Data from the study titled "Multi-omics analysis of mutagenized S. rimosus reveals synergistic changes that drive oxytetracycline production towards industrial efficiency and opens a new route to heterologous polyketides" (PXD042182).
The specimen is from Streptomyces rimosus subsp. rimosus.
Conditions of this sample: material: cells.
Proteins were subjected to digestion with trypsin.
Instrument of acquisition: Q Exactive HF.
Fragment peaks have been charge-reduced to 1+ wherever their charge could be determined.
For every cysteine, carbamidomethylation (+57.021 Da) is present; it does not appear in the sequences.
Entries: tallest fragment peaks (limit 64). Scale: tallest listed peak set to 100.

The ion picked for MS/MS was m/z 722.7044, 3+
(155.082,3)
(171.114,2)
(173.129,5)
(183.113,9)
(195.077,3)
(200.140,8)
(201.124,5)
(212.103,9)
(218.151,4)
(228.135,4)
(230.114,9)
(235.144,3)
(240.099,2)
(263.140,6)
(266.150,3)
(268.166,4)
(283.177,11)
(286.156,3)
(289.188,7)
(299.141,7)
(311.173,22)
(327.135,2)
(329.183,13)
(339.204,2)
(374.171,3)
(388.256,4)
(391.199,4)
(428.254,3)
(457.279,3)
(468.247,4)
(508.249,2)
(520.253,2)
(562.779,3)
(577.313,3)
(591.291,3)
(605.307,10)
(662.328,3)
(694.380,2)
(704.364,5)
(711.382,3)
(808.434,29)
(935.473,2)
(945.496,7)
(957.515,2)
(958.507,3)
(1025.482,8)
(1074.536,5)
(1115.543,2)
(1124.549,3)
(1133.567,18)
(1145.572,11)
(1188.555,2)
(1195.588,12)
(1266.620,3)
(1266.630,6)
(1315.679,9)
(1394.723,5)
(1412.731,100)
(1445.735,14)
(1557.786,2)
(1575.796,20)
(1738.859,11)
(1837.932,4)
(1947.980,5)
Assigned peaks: y14 = 1412.731, y8 = 808.434, b3-18 = 311.173, y15 = 1575.796, b3 = 329.183, y11 = 1145.572, y16 = 1738.859, internal PGLAEH = 605.307, internal TQ-18 = 212.103, b2-18 = 183.113, internal TQ = 230.114, y13 = 1315.679, y2-18 = 200.140, internal YY-28 = 299.141, y9 = 945.496, y3 = 289.188, internal VY = 263.140, y14-18 = 1394.723, y10 = 1074.536, y18-18 = 1947.980, a2 = 173.129, b2 = 201.124, internal PGL = 268.166, internal QV = 228.135, y4 = 388.256, y2 = 218.151, internal PGLAE = 468.247, y17 = 1837.932, internal QVY = 391.199, y7 = 711.382, b4 = 428.254, internal VY-28 = 235.144, internal PG = 155.082, internal PGHEVA = 591.291, y15-18 = 1557.786, internal YY = 327.135, internal PGLA = 339.204, internal PGHEV = 520.253, internal GL = 171.114
Suggested sequence: VTQVYYPGLAEHPGHEVAAK - 0.99
PTMs: none
Chemical formula: C99H148N26O29
Theoretical neutral mass: 2165.0906 Da
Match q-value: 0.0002
Species: Streptomyces rimosus
Observed mass: 2165.091 Da
Residues the ladder does not order: V1-T2, G8-L9, G14-E16, A19-K20